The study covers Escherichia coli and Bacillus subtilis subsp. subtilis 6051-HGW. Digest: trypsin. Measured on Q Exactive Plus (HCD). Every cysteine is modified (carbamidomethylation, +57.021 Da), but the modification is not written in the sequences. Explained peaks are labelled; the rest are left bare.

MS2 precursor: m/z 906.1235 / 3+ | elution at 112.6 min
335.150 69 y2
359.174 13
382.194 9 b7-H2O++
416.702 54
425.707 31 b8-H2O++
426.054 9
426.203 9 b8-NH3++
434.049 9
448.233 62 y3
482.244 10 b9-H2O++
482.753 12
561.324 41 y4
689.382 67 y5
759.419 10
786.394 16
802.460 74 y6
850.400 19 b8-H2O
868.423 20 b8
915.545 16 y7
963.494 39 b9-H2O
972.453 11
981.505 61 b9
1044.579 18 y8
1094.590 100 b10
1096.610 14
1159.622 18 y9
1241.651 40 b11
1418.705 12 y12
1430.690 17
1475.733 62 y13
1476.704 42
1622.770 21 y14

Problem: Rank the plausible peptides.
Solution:
  HLNVSETSLIFGN[Deamidated]GSDEIIQIICR (confidence 0.95)

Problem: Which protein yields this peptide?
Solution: Histidinol-phosphate aminotransferase (hisC, P17731, Bacillus subtilis), residues 76 to 99.